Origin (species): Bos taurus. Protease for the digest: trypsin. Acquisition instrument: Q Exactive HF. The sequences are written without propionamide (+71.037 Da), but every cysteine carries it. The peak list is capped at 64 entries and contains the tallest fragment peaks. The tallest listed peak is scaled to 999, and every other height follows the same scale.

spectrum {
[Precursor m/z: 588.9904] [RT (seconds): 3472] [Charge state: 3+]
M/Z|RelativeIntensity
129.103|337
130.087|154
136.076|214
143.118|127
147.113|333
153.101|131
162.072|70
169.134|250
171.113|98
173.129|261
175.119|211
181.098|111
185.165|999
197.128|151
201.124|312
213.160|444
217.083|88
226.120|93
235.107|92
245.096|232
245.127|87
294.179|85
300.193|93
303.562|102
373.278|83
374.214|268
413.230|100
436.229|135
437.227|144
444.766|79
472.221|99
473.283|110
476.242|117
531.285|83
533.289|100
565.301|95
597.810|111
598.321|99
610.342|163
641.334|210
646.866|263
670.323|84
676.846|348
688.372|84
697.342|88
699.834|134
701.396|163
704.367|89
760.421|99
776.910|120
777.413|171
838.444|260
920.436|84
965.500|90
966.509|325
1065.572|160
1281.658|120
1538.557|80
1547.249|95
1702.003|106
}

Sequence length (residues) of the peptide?
16 amino acid residues.

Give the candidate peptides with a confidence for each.
LVSLASEVQDLHVAQR (confident)

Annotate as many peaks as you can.
int VA-CO = 143.118, int VA = 171.113, int SL-CO = 173.129, y1 = 175.119, a2 = 185.165, int SL = 201.124, b2 = 213.160, int SE = 217.083, b3 = 300.193, y3 = 374.214, int HVAQ = 436.229, y4 = 473.283, y9(2+) = 533.289, y10(2+) = 597.810, y5 = 610.342, y11(2+) = 641.334, y12(2+) = 676.846, y14(2+) = 776.910, y14(2+) M+1 = 777.413, y7 = 838.444, y8 = 966.509, y9 = 1065.572, y11 = 1281.658

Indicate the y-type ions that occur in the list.
y1, y3, y4, y5, y7, y8, y9, y10, y11, y12 and y14.

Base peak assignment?
Peak at m/z 185.165, assigned a2: the first 2 residues (LV), charge 1+, minus CO.

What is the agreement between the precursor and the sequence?
The m/z should be 588.9916 in theory, so the error is -2.1 ppm.

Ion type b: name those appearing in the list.
b2 and b3.